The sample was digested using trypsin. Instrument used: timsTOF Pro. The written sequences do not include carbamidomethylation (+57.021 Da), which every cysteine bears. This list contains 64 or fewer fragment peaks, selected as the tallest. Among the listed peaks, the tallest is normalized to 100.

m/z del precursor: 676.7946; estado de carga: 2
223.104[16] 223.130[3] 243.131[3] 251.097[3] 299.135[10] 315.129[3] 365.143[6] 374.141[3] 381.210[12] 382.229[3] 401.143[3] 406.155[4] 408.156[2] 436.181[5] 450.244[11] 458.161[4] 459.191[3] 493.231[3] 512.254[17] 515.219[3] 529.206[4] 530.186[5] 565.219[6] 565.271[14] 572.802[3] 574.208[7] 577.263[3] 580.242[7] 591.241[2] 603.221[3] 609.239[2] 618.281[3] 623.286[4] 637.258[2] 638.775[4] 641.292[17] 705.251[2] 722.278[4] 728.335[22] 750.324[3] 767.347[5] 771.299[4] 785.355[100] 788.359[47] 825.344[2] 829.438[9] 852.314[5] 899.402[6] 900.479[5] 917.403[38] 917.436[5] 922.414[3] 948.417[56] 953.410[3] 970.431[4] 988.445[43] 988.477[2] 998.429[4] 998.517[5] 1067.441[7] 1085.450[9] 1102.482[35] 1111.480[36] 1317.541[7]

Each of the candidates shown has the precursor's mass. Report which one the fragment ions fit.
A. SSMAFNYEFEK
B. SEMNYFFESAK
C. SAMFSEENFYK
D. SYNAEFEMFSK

Final answer: D, SYNAEFEMFSK. Matched b and y ions per candidate: 0 for A, 0 for B, 0 for C and 10 for D.

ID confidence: firm
Annotation: 381.210: y3, 512.254: y4, 641.292: y5, 788.359: y6, 917.403: y7, 988.445: y8, 1102.482: y9, 251.097: b2, 365.143: b3, 436.181: b4, 565.219: b5, 623.286: y5-H2O, 899.402: y7-H2O, 970.431: y8-H2O, 1085.450: y9-NH3, 223.104: a2, 315.129: internal NAE, 406.155: internal EFE, 408.156: internal FEM
Looks chimeric with: EIYYGYDGAFR/2 at m/z 677.31, with 243.131: b2, 450.244: y4, 565.271: y5, 728.335: y6, 785.355: y7, 948.417: y8, 1111.480: y9